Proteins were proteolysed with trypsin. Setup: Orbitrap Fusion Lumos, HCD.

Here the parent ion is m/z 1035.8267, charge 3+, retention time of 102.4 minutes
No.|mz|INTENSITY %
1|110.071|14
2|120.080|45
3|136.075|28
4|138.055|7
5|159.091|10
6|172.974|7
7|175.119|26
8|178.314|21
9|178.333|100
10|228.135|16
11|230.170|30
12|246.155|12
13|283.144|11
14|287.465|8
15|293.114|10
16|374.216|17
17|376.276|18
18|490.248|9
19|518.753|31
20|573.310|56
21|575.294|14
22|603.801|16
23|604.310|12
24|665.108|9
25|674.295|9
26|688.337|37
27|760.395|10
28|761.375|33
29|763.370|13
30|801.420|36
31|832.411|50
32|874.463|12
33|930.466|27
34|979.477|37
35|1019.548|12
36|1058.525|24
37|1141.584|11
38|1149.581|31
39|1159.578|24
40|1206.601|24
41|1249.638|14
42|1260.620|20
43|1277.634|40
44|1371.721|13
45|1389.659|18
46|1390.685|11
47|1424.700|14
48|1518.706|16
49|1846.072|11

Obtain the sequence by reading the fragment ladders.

The uncharged mass of the precursor at m/z 1035.8267 (3+) is 3104.458 Da.

Starting from water plus a proton (19.018), the y series reads from the C-terminus:
y1 175.119: +156.101 = R
y2 246.155: +71.036 = A
y3 374.216: +128.061 = Q
y5 573.310: +199.094 = a gap consistent with A + Q
y6 688.337: +115.027 = D
y7 801.420: +113.083 = L/I
y8 930.466: +129.046 = E
y9 1058.525: +128.059 = Q
y10 1159.578: +101.053 = T
y11 1260.620: +101.042 = T
y12 1389.659: +129.039 = E
y13 1518.706: +129.047 = E
Delta (MH+ - last y): 1586.76 = a stretch of undetermined residues

b series, read from the N-terminus, beginning at a proton (1.007):
b? 761.375: +760.368 = a stretch of undetermined residues
b? 832.411: +71.036 = A
b? 979.477: +147.066 = F
b? 1149.581: +170.104 = a gap consistent with A + V, or G + L/I
b? 1206.601: +57.020 = G
b? 1277.634: +71.033 = A
b? 1424.700: +147.066 = F

b 1424.700 plus y 1518.706 differs from the neutral mass plus two protons by 163.07 = Y

So far the sequence reads [760.368 Da]AF[170.104 Da]GAFYEETTQELD[199.094 Da]QAR, with masses in place of the unread parts. Mass does not tell L from I, so L stands for either.

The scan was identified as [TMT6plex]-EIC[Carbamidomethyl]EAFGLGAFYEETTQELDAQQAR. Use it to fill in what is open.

Gap 760.368 -> [TMT6plex]-EIC[Carbamidomethyl]E (760.363)
Gap 170.104 -> GL (170.106)
Gap 199.094 -> AQ (199.096)
Total: 3104.460 Da calculated, 3104.458 Da from the precursor.

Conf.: near certain
Interpreted peaks: 120.080 is Imm-F, 136.075 is Imm-Y, 175.119 is y1, 228.135 is int GLG, 230.170 is tag ion, 246.155 is y2, 293.114 is int YE, 374.216 is y3, 573.310 is y5, 688.337 is y6, 761.375 is b4, 801.420 is y7, 832.411 is b5, 930.466 is y8, 979.477 is b6, 1058.525 is y9, 1149.581 is b8, 1159.578 is y10, 1206.601 is b9, 1249.638 is a10, 1260.620 is y11, 1277.634 is b10, 1389.659 is y12, 1424.700 is b11, 1518.706 is y13